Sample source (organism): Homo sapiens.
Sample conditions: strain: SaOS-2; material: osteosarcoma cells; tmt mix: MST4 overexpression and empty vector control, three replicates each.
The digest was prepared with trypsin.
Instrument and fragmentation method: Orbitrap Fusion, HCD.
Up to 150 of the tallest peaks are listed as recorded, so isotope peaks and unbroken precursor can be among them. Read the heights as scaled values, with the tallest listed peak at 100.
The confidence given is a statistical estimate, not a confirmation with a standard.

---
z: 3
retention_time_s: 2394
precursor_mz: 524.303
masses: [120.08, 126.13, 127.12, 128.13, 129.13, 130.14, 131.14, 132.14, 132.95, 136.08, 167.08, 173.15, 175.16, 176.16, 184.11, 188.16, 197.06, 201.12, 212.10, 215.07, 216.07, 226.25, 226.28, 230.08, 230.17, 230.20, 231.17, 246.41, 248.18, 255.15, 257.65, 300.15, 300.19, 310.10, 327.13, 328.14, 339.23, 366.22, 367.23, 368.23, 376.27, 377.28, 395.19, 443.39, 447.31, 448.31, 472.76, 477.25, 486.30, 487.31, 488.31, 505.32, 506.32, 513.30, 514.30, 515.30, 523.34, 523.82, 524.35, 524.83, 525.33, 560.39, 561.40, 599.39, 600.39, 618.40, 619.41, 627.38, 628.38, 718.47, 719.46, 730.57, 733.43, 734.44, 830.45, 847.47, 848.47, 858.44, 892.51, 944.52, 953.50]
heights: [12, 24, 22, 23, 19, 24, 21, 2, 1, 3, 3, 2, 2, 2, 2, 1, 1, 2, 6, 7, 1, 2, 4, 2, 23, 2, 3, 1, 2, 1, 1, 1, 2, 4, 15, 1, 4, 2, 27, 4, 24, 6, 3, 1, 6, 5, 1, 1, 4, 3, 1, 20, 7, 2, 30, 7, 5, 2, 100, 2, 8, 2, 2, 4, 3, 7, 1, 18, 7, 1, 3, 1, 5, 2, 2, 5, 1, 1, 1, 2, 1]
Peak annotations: 376.27 y1 +K(tmt); 505.32 y2 +E; 618.40 y3 +L; 733.43 y4 +D; 847.47 y5 +N; 944.52 y6 +P; 472.76 y6²⁺; 367.23 b1 +(tmt)-H; 514.30 b2 +F; 257.65 b2²⁺; 627.38 b3 +L; 953.50 b6 +PND; 477.25 b6²⁺; 487.31 y2-H2O; 600.39 y3-H2O; 830.45 y5-NH3; 339.23 a1; 486.30 a2; 599.39 a3; 184.11 internal-PN-CO; 212.10 internal-PN; 230.08 internal-ND; 327.13 internal-PND; 120.08 immonium F; 230.17 whole tag; 126.13 tag reporter; 127.12 tag reporter; 128.13 tag reporter; 129.13 tag reporter; 130.14 tag reporter; 131.14 tag reporter; 132.14 tag reporter+i; 231.17 whole tag+i; 368.23 b1+i; 377.28 y1+i; 506.32 y2+i; 515.30 b2+i; 619.41 y3+i; 628.38 b3+i; 734.44 y4+i; 848.47 y5+i
Candidate: (tmt)-HFLPNDLEK(tmt)
How sure: 99%
Alternatives: none
PTMs: a TMT 6/10/11-plex tag on the N-terminus and a TMT 6/10/11-plex tag on K9; Molecular formula: C67[13C]8H117N15[15N]2O19; Share of listed intensity explained: 67%; Cleavages seen: 8 of 8; Protein match: Centrosomal protein of 192 kDa (CEP192, Q8TEP8); Species: Homo sapiens; Precursor neutral mass: 1569.887 Da; Order not shown by the fragments: none